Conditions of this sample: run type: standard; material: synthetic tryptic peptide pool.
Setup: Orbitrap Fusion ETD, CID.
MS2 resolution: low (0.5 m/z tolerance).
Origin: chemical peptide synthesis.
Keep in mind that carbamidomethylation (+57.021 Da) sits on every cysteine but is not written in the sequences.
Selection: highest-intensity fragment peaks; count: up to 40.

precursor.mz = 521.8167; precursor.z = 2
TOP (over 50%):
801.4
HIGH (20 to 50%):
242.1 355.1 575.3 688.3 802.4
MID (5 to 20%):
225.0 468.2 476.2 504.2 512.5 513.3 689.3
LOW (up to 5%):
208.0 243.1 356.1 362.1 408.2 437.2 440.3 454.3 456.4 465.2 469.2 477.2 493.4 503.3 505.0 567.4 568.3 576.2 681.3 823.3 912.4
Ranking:
* LQILVNSGAK (almost certain, 99%)
Chemical formula: C46H83N13O14 | Calculated mass: 1041.6182 Da | Precursor error: +0.6 ppm | Matched intensity: 89% | Bond coverage: 6 of 9 | Measured neutral mass: 1041.619 Da | Order not fixed by the main ion series: S7-K10
Annotation: y4 = 362.1, y5 = 476.2, y6 = 575.3, y7 = 688.3, y8 = 801.4, y9(2+) = 465.2, b2 = 242.1, b3 = 355.1, b4 = 468.2, b5 = 567.4, b6 = 681.3, y9-H2O(2+) = 456.4, b2-NH3 = 225.0, a4 = 440.3, p-H2O(2+) = 512.5, b3+i = 356.1, b4+i = 469.2, y5+i = 477.2, b5+i = 568.3, y6+i = 576.2, y7+i = 689.3, y8+i = 802.4